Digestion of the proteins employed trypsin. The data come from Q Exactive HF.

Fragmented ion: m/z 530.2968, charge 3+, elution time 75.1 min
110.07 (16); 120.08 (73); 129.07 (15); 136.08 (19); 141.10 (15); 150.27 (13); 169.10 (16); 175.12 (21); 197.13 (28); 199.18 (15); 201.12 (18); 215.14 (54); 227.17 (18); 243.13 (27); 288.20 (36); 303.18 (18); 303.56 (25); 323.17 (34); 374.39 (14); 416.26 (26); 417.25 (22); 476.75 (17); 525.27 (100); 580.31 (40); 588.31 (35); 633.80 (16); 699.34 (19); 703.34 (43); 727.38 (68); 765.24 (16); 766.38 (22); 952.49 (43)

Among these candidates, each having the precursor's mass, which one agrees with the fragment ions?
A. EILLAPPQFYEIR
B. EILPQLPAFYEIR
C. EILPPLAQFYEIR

EILLAPPQFYEIR, listed as A. Series b and y, matched ions: 9 for A, 6 for B and 6 for C.

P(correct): 0.99
Fragment ions: 175.12 -> y1 +R; 288.20 -> y2 +I; 417.25 -> y3 +E; 580.31 -> y4 +Y; 727.38 -> y5 +F; 952.49 -> y7 +PQ; 476.75 -> y7^2; 525.27 -> y8^2 +P; 243.13 -> b2 +EI; 215.14 -> a2; 141.10 -> AP-CO internal; 169.10 -> AP internal; 199.18 -> IL-CO internal; 227.17 -> IL internal; 323.17 -> PPQ internal; 120.08 -> imm. F; 136.08 -> imm. Y